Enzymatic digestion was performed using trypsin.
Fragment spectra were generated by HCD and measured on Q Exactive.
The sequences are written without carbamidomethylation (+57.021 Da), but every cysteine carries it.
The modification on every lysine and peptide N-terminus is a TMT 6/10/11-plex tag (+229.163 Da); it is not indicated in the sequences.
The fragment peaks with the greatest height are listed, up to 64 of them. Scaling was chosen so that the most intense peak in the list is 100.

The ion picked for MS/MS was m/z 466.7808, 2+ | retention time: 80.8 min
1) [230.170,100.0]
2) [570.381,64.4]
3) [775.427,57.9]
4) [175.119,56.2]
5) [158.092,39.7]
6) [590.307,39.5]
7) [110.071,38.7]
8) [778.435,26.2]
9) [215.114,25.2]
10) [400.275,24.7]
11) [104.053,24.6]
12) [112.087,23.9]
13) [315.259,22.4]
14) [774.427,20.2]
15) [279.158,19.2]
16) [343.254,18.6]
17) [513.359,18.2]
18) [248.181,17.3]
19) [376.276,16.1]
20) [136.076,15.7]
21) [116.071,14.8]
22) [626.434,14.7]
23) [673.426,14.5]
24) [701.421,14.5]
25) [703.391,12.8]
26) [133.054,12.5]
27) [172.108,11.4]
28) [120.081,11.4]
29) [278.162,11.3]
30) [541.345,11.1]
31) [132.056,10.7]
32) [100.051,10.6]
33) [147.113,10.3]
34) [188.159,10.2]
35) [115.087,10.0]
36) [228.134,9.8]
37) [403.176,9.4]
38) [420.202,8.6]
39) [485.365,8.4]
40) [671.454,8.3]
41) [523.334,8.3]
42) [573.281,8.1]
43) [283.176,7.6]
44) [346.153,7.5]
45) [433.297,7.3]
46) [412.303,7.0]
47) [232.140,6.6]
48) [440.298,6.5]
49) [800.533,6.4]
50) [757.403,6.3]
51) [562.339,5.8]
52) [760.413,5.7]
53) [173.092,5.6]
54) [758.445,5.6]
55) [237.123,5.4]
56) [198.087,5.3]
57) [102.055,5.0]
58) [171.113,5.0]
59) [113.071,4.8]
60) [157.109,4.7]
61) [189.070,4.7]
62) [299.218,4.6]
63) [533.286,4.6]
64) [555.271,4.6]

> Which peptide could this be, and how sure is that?
IGLGMGR
Confidence in the match: near certain, 99%

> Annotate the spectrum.
  230.170 intact tag
  570.381 b4
  175.119 y1
  158.092 y1-NH3
  590.307 y6
  215.114 y2-NH3
  400.275 b2
  104.053 imm(M)
  112.087 imm(R-NH3)
  315.259 a1
  343.254 b1
  513.359 b3
  673.426 a5
  701.421 b5
  228.134 GLG internal
  403.176 y4-NH3
  420.202 y4
  485.365 a3
  573.281 y6-NH3
  346.153 y3-NH3
  232.140 y2
  758.445 b6
  157.109 y1-H2O
  533.286 y5